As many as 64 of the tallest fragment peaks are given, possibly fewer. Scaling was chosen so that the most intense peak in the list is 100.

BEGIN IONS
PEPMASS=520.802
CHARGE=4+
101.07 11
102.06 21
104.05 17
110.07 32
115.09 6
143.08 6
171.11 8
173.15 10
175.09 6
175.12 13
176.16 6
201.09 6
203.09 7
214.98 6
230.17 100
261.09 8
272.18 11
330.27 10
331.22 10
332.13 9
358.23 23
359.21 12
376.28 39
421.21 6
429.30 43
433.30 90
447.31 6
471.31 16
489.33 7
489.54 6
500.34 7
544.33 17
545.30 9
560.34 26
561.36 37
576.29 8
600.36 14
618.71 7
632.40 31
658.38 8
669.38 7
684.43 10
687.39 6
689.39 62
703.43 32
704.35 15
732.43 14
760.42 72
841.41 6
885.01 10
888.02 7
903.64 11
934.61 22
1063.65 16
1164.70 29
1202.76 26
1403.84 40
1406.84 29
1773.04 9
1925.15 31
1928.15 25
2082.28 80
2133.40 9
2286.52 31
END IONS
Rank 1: [+229.1629]-QLESTQTESNK[+229.1629]K[+229.1629] - 0.90
Theoretical neutral mass: 2079.1780 Da
Bond coverage: 8 of 11
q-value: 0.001
Organism: Homo sapiens
Precursor neutral mass: 2079.179 Da
Order not shown by the fragments: T5-Q6, S9-K11
Peak labels:
y(1): 376.28
y(4): 934.61
y(5): 1063.65
y(6): 1164.70
b(1): 358.23
b(2): 471.31
b(3): 600.36
b(4): 687.39
b(4)-H2O: 669.38
Imm-Q: 101.07
Imm-E: 102.06
cleaved tag: 230.17

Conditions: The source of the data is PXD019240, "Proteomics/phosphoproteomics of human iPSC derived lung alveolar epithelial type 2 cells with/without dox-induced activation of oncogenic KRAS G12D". organism=Homo sapiens. Experimental condition: strain: iPSC line with NKX2-1 GFP and SFTPC tdTomato reporters; material: iPSC-derived alveolar epithelial type 2 cells; genotype: doxycycline-inducible KRAS G12D in AAVS1; extract: whole proteome; tmt mix: doxycycline vs vehicle. Proteolysis: trypsin. Measured on Q Exactive HF-X. The software merged each recognised isotope cluster into one peak at charge 1.